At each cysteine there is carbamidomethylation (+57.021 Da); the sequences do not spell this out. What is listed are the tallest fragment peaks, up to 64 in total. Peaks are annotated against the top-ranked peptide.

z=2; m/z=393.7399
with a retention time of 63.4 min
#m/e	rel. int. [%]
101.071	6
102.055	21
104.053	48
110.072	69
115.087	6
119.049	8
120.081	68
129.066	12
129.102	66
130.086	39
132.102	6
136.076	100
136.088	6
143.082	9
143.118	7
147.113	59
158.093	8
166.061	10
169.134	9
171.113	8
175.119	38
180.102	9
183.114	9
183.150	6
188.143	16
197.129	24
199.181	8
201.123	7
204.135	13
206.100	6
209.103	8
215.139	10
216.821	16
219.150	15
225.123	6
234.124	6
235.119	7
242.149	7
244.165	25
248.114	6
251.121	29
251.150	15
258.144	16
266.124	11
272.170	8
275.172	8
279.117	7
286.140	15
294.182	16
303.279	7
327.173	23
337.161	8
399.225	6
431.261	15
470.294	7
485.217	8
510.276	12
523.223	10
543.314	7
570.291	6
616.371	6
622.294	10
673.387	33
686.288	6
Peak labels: 101.07 imm Q; 129.10 y1-H2O+; 130.09 y1-NH3+; 143.12 a2+; 147.11 y1+; 171.11 b2+; 258.14 a3+; 275.17 y2+; 286.14 b3+; 399.23 b4+; 616.37 y5+; 673.39 y6+
Match: IGDILQK
Certainty: 0.45
Other candidates: LGDILQK - 0.45
Mass alone cannot separate the I and L versions.
Measured neutral mass: 785.465 Da

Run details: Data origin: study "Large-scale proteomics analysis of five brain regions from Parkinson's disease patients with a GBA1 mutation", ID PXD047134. The sample was taken from Homo sapiens. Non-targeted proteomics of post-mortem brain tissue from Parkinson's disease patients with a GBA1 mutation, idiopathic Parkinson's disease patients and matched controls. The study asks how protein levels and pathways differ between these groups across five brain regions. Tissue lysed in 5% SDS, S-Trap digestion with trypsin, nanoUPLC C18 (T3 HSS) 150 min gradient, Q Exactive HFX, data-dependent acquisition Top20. Recorded for this sample: material: brain tissue; clinical group: idiopathic Parkinson's disease. Protein cleavage by trypsin. Fragmentation: HCD.